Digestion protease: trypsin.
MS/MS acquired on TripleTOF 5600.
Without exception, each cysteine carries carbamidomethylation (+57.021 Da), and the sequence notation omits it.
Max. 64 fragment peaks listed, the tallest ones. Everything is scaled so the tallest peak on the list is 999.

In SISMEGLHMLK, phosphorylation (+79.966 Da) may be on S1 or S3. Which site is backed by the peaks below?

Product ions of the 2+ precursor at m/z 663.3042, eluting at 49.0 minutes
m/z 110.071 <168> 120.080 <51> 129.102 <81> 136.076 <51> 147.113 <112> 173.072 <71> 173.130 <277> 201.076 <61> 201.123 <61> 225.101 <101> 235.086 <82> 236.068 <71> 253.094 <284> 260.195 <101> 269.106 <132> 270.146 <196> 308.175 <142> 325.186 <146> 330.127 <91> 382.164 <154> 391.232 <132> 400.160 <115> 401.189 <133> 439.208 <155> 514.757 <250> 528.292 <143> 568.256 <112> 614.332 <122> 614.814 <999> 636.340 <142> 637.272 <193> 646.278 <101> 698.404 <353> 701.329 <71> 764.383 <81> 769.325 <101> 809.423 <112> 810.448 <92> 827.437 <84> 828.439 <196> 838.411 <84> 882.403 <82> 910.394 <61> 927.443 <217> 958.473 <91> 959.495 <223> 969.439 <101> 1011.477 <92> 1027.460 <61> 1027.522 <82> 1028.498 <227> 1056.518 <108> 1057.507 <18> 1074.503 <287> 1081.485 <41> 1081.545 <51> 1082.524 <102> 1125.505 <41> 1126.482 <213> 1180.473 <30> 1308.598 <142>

Answer: S3 (SIS(ph)MEGLHMLK). Judged by b2 at 201.123 and y9 at 1125.505, the fit is to S3 and not to S1.

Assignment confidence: good
Alternative assignments: S(ph)ISMEGLHMLK, speculative
Peak assignments (first sequence): 147.113 y1 +K; 260.195 y2 +L; 391.232 y3 +M; 528.292 y4 +H; 698.404 y6 +GL; 827.437 y7 +E; 958.473 y8 +M; 1125.505 y9 +S(ph); 201.123 b2 +SI; 129.102 y1-18; 809.423 y7-18; 1027.522 y9-98; 270.146 b3-98; 401.189 b4-98; 173.130 a2; 439.208 int(GLHM); 110.071 imm H